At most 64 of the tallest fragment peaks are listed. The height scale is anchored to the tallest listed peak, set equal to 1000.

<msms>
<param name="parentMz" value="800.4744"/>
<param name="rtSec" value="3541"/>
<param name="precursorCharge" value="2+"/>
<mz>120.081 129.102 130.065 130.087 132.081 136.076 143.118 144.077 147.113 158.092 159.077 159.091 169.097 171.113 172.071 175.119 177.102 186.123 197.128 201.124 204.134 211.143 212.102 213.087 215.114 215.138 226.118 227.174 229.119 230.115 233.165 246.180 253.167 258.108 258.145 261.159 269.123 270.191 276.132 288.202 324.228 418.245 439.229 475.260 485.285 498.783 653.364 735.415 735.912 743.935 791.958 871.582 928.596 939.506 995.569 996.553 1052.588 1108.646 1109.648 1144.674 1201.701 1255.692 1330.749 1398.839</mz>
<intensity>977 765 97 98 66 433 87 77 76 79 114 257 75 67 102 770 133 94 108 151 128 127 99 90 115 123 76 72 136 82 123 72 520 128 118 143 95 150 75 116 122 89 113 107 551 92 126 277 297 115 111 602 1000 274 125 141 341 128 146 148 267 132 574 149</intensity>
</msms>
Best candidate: LRE(+57.02)C(+57.02)LPLIIFLR
Est. probability: 70%
Neutral mass: 1598.934 Da
Assigned peaks: imm F = 120.081, y1-NH3 = 158.092, y1 = 175.119, b2-NH3 = 253.167, b2 = 270.191, y2 = 288.202, internal-LPL = 324.228, y3-NH3 = 418.245, b3-NH3 = 439.229, y11-NH3++ = 735.415, y11-NH3++ M+1 = 735.912, y11++ = 743.935, prec-NH3++ = 791.958, y7 = 871.582, b7 = 939.506, b8 = 1052.588, y9 = 1144.674, y10 = 1330.749

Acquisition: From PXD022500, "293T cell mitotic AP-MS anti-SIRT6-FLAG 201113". Sample organism: Homo sapiens. Conditions of this sample: strain: HEK293T; material: cells; treatment: paclitaxel (mitotic arrest); time: mitosis; medium: DMEM with 10% fetal bovine serum; extract: anti-FLAG immunoprecipitation, in-gel digest. The proteins had been digested by trypsin. Which instrument and fragmentation? Q Exactive HF and HCD.